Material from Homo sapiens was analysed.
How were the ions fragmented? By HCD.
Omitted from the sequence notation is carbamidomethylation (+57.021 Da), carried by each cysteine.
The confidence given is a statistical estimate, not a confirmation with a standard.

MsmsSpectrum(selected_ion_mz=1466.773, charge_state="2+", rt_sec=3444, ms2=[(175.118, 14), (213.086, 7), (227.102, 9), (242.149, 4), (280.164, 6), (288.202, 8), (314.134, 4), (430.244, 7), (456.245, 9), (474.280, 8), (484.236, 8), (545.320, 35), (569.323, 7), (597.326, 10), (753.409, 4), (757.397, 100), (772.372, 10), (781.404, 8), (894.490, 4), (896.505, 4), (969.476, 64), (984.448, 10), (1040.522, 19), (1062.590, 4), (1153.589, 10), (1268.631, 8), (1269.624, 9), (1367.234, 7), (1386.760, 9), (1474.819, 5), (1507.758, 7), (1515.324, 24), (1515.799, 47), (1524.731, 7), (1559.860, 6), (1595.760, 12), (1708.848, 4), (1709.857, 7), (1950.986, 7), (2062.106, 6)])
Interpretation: SLPESGLLSVLQIAQQDLAPDPDAWLR, probability 90%
Mods: none
Elemental formula: C131H210N34O42
Monoisotopic mass: 2931.5342 Da
Matched intensity: 65%
Backbone bonds with an ion: 12 of 26
From protein: Fanconi anemia group E protein (FANCE, Q9HB96)
Residues: 108-134
Measured neutral mass: 2931.531 Da
Marked peaks:
ion	m/z
y1 +R	175.118
y2 +L	288.202
y3 +W	474.280
y4 +A	545.320
y6 +PD	757.397
y8 +PD	969.476
y9 +A	1040.522
y10 +L	1153.589
y11 +D	1268.631
y13 +QQ	1524.731
y14 +A	1595.760
y15 +I	1708.848
b3-H2O	280.164
int. PD	213.086
int. PE	227.102
int. LQ	242.149
int. PES	314.134
int. PESGL	484.236
int. PESGLL	597.326
y11 M+1	1269.624
y15 M+1	1709.857